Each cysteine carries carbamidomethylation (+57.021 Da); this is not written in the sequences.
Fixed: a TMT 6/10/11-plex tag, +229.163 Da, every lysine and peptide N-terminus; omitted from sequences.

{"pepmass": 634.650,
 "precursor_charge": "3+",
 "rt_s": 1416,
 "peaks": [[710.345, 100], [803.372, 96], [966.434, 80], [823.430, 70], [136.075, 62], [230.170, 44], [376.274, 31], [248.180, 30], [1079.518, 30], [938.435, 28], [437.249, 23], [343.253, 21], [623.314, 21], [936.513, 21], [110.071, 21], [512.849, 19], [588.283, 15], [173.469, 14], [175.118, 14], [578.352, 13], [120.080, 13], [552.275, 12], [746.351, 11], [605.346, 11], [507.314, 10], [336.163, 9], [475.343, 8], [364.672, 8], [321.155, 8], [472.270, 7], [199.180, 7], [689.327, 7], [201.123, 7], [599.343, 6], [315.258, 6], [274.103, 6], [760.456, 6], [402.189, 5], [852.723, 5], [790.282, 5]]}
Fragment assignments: 175.118: y1 | 437.249: y3 | 552.275: y4 | 623.314: y5 | 710.345: y6 | 823.430: y7 | 936.513: y8 | 588.283: b3 | 689.327: b4 | 746.351: b5 | 803.372: b6 | 966.434: b7 | 1079.518: b8 | 321.155: y2-NH3 | 938.435: a7 | 201.123: internal IS | 274.103: internal DTG | 136.075: imm. Y | 230.170: whole tag
Best match: ENDTGGYLISADVYR
Certainty: 0.99
Other candidates: none found
PTMs: only the fixed ones | Monoisotopic mass: 1900.9370 Da | Matched intensity: 72% | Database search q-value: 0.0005 | Source protein: Argininosuccinate synthase (CTHT_0016030, G0S254) | Position in protein: 661-675 | Measured neutral mass: 1900.928 Da | Order not fixed by the main ion series: E1-D3, V13-Y14

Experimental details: Sample origin: Thermochaetoides thermophila. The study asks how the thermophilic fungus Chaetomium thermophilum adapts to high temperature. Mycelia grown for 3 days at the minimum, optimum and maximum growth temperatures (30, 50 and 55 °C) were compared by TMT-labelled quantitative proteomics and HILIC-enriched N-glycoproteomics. Sample details: strain: CGMCC 3.17990; material: mycelium; medium: CCM medium; time: 3 days growth; temperature: 30, 50 and 55 °C mixed in one TMT set; fraction: 8. The proteins were cleaved with trypsin. For these measurements the instrument was Q Exactive Plus and fragmentation was done by HCD.